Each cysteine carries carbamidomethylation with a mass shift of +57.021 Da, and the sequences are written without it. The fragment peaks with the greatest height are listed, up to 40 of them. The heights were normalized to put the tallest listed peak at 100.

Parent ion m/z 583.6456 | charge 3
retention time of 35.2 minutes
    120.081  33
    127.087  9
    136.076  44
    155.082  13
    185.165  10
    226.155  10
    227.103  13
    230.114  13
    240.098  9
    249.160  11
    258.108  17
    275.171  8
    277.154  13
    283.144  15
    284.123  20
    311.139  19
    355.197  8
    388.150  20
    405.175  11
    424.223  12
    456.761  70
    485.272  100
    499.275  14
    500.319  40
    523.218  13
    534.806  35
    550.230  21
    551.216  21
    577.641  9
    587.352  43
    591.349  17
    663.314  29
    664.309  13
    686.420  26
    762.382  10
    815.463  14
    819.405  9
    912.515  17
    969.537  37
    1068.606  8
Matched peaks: 275.171 = y2 +QK; 500.319 = y4 +PK; 587.352 = y5 +S; 686.420 = y6 +V; 815.463 = y7 +E; 912.515 = y8 +P; 456.761 = y8++; 969.537 = y9 +G; 485.272 = y9++; 1068.606 = y10 +V; 534.806 = y10++; 591.349 = y11++ +L; 258.108 = b2 +QE; 405.175 = b3 +F; 240.098 = b2-H2O; 388.150 = b3-NH3; 550.230 = b4-H2O; 551.216 = b4-NH3; 663.314 = b5-H2O; 762.382 = b6-H2O; 819.405 = b7-H2O; 230.114 = a2; 577.641 = precursor-H2O+++; 127.087 = internal GP-CO; 155.082 = internal GP; 226.155 = internal PK; 227.103 = internal PE; 249.160 = internal YL-CO; 277.154 = internal YL; 283.144 = internal FY-CO; 284.123 = internal GPE; 311.139 = internal FY; 424.223 = internal FYL; 120.081 = F immonium; 136.076 = Y immonium
Proposed peptide: QEFYLVGPEVSPKQK (99%)
PTMs: none; Monoisotopic mass: 1747.9145 Da; Explained intensity: 93%; Stretches of unproven order: Q1-E2, P12-K13, Q14-K15

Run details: Recorded for this sample: run type: standard. Peptide fragmentation: HCD. Material: synthetic peptides.